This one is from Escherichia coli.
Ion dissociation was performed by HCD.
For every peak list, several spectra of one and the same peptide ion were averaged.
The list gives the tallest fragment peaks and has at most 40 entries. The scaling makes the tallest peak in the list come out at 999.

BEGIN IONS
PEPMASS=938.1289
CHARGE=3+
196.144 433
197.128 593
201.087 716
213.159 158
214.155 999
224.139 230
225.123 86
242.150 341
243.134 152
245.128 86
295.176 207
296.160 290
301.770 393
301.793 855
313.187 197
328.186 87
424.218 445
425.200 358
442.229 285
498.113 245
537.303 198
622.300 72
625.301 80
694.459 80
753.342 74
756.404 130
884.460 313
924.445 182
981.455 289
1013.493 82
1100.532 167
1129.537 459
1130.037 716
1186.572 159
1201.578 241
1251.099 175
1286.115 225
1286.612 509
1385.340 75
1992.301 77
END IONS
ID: QIAELPENQRWM(ox)VTSEGAFSYLAR
Certainty: highly likely, 90%
PTMs: oxidation on M12
Share of listed intensity explained: 65%
Bonds covered: 9 of 23
Ions assigned:
- 201.087: int. AE
- 214.155: a2
- 224.139: b2-H2O
- 225.123: b2-NH3
- 242.150: b2
- 243.134: int. EL
- 295.176: b3-H2O
- 296.160: b3-NH3
- 313.187: b3
- 424.218: b4-H2O
- 425.200: b4-NH3
- 442.229: b4
- 537.303: b5-H2O
- 625.301: int. PENQR
- 756.404: y6
- 884.460: y8
- 1013.493: y9
- 1100.532: y10
- 1129.537: y19 2+
- 1130.037: y19 2+ isotope
- 1201.578: y11
- 1286.115: y22 2+
- 1286.612: y22 2+ isotope